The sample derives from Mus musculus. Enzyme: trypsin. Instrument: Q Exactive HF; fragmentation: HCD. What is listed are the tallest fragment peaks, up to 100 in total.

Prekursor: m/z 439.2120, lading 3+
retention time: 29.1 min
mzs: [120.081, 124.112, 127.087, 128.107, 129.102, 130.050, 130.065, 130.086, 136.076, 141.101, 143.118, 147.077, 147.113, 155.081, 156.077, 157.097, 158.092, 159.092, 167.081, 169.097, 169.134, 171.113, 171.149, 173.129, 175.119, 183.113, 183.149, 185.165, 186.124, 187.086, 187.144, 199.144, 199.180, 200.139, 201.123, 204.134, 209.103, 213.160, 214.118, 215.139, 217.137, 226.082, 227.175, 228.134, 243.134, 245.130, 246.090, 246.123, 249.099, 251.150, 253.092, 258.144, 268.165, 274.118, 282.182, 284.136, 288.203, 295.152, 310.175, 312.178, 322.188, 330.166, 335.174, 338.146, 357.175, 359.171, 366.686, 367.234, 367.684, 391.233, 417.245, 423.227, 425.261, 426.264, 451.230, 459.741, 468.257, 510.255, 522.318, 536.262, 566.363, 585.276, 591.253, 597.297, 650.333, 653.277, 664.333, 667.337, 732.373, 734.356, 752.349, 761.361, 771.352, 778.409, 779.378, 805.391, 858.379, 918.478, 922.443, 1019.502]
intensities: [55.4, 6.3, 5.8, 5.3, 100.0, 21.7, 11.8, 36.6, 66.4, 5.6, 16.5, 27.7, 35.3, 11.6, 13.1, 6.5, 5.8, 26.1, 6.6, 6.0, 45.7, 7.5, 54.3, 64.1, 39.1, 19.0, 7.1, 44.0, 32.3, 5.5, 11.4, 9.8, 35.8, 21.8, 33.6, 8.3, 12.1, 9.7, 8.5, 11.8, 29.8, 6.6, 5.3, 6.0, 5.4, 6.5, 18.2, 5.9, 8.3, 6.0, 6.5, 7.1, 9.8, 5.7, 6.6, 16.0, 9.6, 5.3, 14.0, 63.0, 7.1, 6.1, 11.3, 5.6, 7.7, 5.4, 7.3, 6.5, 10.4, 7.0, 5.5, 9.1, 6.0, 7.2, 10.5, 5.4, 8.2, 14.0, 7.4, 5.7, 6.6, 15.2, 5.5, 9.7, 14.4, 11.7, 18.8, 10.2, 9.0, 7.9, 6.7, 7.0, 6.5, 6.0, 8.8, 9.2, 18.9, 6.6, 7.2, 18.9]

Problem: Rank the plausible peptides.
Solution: IMNVSWSADHR, confident, 99%

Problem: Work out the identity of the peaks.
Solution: 175.119 [y1] | 312.178 [y2] | 585.276 [y5] | 771.352 [y6] | 858.379 [y7] | 536.262 [y9^2+] | 245.130 [b2] | 359.171 [b3] | 158.092 [y1-NH3] | 295.152 [y2-NH3] | 284.136 [y5-H2O^2+] | 217.137 [a2] | 159.092 [imm. W]

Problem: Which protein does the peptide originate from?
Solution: Lipoamide acyltransferase component of branched-chain alpha-keto acid dehydrogenase complex, mitochondrial (Dbt, P53395), residues 443 to 453.